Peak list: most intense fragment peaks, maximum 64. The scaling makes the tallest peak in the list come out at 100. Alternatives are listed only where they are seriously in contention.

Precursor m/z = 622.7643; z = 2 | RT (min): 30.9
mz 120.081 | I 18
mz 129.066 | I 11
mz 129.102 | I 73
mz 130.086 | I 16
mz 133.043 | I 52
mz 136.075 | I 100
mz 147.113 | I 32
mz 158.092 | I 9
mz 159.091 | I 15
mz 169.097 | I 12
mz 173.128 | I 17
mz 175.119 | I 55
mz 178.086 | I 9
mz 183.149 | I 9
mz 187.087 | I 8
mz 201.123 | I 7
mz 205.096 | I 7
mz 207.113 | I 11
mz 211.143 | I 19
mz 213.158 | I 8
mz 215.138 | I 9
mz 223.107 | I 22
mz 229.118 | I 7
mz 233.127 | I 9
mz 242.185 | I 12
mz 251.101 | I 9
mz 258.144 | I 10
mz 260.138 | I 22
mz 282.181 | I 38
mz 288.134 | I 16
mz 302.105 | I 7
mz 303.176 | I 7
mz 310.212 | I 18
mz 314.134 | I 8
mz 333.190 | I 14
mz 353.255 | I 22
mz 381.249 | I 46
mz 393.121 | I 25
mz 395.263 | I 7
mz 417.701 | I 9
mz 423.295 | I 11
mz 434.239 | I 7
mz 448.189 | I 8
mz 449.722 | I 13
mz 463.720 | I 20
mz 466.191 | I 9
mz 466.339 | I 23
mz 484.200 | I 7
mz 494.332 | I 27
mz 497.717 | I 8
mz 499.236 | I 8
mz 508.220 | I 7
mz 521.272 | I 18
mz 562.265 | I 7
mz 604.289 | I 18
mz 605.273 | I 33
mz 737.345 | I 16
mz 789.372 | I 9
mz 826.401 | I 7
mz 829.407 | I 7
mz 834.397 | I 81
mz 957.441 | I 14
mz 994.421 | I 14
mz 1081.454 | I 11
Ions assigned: 129.102 is y1-18, 130.086 is y1-17, 133.043 is imm C(cam), 136.075 is imm Y, 147.113 is y1, 159.091 is imm W, 223.107 is a2, 251.101 is b2, 314.134 is internal PSE, 333.190 is y2, 393.121 is b3-18, 417.701 is y7^2, 434.239 is y3, 497.717 is y8^2, 521.272 is y4, 737.345 is y6, 834.397 is y7, 994.421 is y8, 1081.454 is y9
Potential peptides: {"YSC[Carbamidomethyl]PSESTWK": "99%"}
Mods: carbamidomethylation on C3; Calculated monoisotopic mass: 1243.5179 Da; Backbone bonds with an ion: 8 of 9; Residues whose order the peaks leave open: S5-E6

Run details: Taxon: Mus musculus. Sample conditions: material: male germ cells; time: round spermatids; fraction: fraction 1. Proteolysis was carried out with trypsin. The instrument was Q Exactive HF, and the fragmentation method was HCD.